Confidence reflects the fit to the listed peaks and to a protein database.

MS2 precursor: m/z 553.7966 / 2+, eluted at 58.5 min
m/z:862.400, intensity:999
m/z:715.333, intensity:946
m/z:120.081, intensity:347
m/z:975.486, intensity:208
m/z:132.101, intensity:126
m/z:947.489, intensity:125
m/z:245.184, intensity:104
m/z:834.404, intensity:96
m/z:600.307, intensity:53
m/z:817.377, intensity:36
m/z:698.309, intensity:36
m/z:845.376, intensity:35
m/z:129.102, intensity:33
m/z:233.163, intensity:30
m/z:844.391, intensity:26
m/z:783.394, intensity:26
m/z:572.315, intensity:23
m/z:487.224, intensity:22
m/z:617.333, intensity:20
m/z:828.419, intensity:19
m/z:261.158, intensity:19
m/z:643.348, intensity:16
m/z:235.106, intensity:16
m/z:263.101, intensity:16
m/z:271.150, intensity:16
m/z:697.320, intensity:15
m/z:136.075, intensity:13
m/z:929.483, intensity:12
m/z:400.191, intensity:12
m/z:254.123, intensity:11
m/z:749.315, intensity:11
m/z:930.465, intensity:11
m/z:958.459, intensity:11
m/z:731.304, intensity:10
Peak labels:
y1	132.101
y2	245.184
b2	271.150
b3	400.191
b4	487.224
b5	600.307
b6	715.333
b7	862.400
b8	975.486
b2-NH3	254.123
b6-H2O	697.320
b6-NH3	698.309
b7-H2O	844.391
b7-NH3	845.376
b8-NH3	958.459
a5	572.315
a7	834.404
a8	947.489
int. FL-CO	233.163
int. DF-CO	235.106
int. FL	261.158
int. DF	263.101
imm F	120.081
Best candidate: NRESLDFLL
Certainty: confident
Modified residues: none; Theoretical neutral mass: 1105.5768 Da; Bond coverage: 7 of 8; Protein: Islet amyloid polypeptide (Iapp, P12968); Stretches of unproven order: N1-R2

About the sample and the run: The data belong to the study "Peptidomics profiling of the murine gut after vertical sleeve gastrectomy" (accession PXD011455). The sample was obtained from Mus musculus. Sample details: extract: 80% acetonitrile supernatant, HLB solid phase extraction, reduced and alkylated peptides. These are peptides measured without any protease digest. Instrument of acquisition: Q Exactive.